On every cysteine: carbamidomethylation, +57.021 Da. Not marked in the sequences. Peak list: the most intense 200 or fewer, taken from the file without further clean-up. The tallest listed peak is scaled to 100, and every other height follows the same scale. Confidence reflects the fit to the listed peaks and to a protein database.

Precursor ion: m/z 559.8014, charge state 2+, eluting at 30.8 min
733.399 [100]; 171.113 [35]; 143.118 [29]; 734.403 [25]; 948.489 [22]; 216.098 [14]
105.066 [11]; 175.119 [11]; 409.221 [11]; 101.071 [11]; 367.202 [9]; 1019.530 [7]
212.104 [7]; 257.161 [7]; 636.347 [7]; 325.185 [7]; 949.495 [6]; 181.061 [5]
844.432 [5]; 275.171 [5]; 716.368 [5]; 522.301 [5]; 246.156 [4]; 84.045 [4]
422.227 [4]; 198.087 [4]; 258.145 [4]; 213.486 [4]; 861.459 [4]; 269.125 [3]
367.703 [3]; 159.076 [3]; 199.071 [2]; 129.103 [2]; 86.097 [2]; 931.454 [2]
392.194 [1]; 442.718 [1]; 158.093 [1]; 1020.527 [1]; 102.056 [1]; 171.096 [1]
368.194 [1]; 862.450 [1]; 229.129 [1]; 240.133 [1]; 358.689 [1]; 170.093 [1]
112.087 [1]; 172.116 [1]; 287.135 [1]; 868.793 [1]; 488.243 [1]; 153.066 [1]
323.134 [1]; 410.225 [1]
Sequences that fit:
- VASQPNIYAR: 99%
Modifications: none; Formula: C49H79N15O15; Intensity explained: 87%; Bond coverage: 9 of 9; From protein: C1q domain-containing protein (DPMN_101474, A0A9D4LJE6); Precursor neutral mass: 1117.588 Da
Ions assigned: y6 733.399; b2 171.113; a2 143.118; y6 13C 734.403; y8 948.489; internal-SQ 216.098; y1 175.119; y3 409.221; immonium Q 101.071; y6++ 367.202; y9 1019.530; internal-PN 212.104; y5 636.347; internal-PNI 325.185; y8 13C 949.495; y7-NH3 844.432; y6-NH3 716.368; y4 522.301; y2 246.156; immonium Q-NH3 84.045; internal-SQ-H2O 198.087; b3 258.145; y7 861.459; internal-ASQ-H2O 269.125; y6++ 13C 367.703; internal-AS 159.076; immonium L/I 86.097; y3-NH3 392.194; y1-NH3 158.093; y9 13C 1020.527; b4-H2O 368.194; y2-NH3 229.129; b3-H2O 240.133; y6-NH3++ 358.689; immonium R-NH3 112.087; b2 13C 172.116; internal-ASQ 287.135; y3 13C 410.225

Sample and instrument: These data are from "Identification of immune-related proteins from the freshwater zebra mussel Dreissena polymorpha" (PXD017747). The sample was obtained from Dreissena polymorpha. The digesting enzyme was trypsin. Measurements were performed with Q Exactive HF as the instrument.